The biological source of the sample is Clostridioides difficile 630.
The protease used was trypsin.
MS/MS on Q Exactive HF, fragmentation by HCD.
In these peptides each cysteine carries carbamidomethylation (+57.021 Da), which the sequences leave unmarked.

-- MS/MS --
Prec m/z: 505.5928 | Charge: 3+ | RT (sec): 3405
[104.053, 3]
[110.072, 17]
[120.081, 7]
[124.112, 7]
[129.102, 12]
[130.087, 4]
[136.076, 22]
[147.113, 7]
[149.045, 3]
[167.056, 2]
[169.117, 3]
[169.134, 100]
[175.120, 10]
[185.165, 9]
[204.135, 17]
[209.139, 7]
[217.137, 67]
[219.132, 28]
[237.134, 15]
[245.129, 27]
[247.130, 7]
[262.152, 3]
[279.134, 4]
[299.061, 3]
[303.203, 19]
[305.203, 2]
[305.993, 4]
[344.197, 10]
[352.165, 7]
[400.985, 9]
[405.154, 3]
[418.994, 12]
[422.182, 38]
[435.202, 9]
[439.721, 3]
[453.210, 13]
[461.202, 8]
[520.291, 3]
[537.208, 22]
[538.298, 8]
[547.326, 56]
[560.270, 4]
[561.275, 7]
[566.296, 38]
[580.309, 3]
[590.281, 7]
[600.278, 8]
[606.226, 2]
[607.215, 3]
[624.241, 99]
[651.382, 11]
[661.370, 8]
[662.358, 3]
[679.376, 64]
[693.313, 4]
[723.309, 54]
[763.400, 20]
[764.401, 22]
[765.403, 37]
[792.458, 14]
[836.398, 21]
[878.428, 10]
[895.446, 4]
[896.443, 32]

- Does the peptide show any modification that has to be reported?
  None.

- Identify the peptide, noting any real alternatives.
  HVDTLLLVSDCSR
Confidence: 99%
Alternatives: none in contention

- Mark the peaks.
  {"y1": 175.120, "y2": 262.152, "y3": 422.182, "y4": 537.208, "y5": 624.241, "y6": 723.309, "y7": 836.398, "b2": 237.134, "b3": 352.165, "b4": 453.210, "b5": 566.296, "b6": 679.376, "b7": 792.458, "y3-17": 405.154, "y5-18": 606.226, "y5-17": 607.215, "b4-18": 435.202, "b6-18": 661.370, "b10-18^2+": 538.298, "a2": 209.139, "a6": 651.382, "imm. H": 110.072}

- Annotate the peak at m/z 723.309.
  Peak m/z 723.309 -> y6: the last 6 residues (VSDCSR), charge 1+.

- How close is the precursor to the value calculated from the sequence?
  We calculate m/z 505.5926, so the error is +0.5 ppm.

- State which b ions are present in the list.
  b2, b3, b4, b5, b6 and b7.

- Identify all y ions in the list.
  y1, y2, y3, y4, y5, y6 and y7.